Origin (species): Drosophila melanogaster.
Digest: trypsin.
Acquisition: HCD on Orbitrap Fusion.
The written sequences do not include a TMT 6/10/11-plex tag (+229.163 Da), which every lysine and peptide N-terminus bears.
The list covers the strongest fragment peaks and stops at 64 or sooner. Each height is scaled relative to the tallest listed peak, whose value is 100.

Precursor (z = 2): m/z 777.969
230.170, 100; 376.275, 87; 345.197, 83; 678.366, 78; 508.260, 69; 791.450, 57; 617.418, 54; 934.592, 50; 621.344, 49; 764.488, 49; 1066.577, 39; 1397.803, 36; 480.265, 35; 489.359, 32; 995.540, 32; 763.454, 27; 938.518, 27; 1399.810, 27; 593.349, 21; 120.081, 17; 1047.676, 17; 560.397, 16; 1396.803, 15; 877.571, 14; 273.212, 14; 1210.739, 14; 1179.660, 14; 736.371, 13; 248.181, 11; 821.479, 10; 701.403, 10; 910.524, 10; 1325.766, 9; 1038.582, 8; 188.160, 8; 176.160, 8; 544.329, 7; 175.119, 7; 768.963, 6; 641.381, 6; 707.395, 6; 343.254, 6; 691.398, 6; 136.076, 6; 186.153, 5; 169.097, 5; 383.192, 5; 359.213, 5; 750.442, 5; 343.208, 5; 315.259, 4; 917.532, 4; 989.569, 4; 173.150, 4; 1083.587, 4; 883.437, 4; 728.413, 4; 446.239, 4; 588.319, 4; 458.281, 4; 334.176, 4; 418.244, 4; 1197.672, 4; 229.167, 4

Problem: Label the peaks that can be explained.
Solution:
- y1 +K, 376.275
- y2 +I, 489.359
- y3 +A, 560.397
- y4 +G, 617.418
- y5 +F, 764.488
- y6 +L, 877.571
- y7 +G, 934.592
- y8 +L, 1047.676
- y9 +Y, 1210.739
- b1 +D, 345.197
- b2 +Y, 508.260
- b3 +L, 621.344
- b4 +G, 678.366
- b5 +L, 791.450
- b6 +F, 938.518
- b7 +G, 995.540
- b8 +A, 1066.577
- b9 +I, 1179.660
- a2, 480.265
- a3, 593.349
- a5, 763.454
- a6, 910.524
- a8, 1038.582
- p-18(2+), 768.963
- int YLG, 334.176
- immonium F, 120.081
- immonium Y, 136.076
- intact tag, 230.170

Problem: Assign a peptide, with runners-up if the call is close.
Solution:
  DYLGLFGAIK	high, 99%

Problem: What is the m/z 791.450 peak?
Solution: m/z 791.450: b5, the first 5 residues (DYLGL), charge 1+.